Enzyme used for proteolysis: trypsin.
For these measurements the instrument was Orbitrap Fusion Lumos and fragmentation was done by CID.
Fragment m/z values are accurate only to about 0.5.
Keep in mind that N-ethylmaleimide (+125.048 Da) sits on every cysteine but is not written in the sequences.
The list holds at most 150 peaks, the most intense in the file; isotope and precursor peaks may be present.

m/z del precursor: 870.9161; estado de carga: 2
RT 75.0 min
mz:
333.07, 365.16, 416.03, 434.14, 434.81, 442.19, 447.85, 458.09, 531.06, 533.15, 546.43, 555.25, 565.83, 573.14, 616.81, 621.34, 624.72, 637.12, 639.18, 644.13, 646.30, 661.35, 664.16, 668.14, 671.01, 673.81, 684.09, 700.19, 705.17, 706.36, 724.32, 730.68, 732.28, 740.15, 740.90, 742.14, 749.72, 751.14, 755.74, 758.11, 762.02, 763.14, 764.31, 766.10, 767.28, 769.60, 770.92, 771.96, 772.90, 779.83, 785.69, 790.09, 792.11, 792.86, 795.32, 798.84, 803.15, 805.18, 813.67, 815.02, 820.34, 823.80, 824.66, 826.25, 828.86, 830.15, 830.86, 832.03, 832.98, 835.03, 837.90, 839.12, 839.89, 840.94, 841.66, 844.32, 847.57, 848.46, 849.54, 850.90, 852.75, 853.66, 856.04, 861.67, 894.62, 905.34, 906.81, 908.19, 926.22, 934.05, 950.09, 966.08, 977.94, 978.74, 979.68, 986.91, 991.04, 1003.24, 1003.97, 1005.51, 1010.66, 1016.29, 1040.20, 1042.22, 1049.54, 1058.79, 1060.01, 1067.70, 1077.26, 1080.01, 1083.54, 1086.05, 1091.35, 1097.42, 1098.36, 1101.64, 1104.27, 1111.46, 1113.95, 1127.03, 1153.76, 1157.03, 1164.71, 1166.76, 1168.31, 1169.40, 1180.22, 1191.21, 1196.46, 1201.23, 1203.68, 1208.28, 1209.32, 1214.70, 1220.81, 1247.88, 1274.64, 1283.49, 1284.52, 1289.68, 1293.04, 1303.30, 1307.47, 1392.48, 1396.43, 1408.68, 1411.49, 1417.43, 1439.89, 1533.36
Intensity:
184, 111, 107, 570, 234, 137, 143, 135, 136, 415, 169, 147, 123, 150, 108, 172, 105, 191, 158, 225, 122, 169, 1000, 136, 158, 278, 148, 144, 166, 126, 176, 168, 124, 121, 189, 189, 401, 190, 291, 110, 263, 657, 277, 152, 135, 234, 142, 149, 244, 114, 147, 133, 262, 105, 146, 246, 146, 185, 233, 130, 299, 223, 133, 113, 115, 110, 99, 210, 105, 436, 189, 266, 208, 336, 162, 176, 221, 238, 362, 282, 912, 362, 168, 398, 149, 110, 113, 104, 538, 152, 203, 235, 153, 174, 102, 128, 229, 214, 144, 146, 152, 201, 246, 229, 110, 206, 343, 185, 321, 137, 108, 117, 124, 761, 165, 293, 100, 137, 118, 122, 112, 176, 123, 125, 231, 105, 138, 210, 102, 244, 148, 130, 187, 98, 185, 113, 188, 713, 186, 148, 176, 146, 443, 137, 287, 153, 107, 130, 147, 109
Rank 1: N(+0.98)GTALDAGNYVMVTGTR (probable)
Formula: C72H117N21O27S
Calculated mass: 1739.8148 Da
Matched intensity: 24%
Bonds covered: 9 of 16
Observed mass: 1739.818 Da
Stretches of unproven order: N1-L5, G8-N9, G15-R17
Assigned peaks: 333.07 (y(3)), 434.14 (y(4)), 533.15 (y(5)), 664.16 (y(6)), 763.14 (y(7)), 926.22 (y(8)), 1097.42 (y(10)), 1283.49 (y(12)), 458.09 (b(5)), 573.14 (b(6)), 644.13 (b(7)), 1077.26 (b(11)), 1208.28 (b(12)), 1307.47 (b(13)), 416.03 (y(4)-18), 684.09 (b(8)-17), 861.67 (p-18^2), 764.31 (y(7) 13C), 1098.36 (y(10) 13C), 1284.52 (y(12) 13C)